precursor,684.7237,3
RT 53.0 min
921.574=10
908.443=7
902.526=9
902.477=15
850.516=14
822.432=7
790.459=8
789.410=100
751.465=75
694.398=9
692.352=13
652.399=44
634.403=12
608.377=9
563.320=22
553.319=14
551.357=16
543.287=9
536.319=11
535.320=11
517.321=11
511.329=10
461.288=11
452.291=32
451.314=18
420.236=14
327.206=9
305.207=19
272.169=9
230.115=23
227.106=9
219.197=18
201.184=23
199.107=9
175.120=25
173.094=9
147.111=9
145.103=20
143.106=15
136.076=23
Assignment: (+304.21)-FTVVVATQLPESTSLR
How sure: near certain
Monoisotopic mass: 2051.1570 Da
Mass error: -3.7 ppm
Explained intensity: 50%
Bond coverage: 9 of 15
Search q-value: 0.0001
Protein: NEDD8-activating enzyme E1 regulatory subunit (NAE1, Q13564)
Protein positions: 123-138
Protein's organism: Homo sapiens
Precursor neutral mass: 2051.149 Da
Residues whose order the peaks leave open: F1-T2, V5-A6, T7-Q8, S12-L15
Explained peaks: 173.094 is internal AT, 175.120 is y1, 230.115 is internal TQ, 535.320 is b2-H2O, 553.319 is b2, 563.320 is y5, 652.399 is b3, 692.352 is y6, 751.465 is b4, 789.410 is y7, 902.477 is y8, 921.574 is b6

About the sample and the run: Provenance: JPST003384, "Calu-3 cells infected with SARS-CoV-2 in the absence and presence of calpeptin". The sample was prepared from Homo sapiens. Recorded for this sample: strain: Calu-3; material: cells. Proteins were proteolysed with trypsin. Note that the instrument was TripleTOF 5600.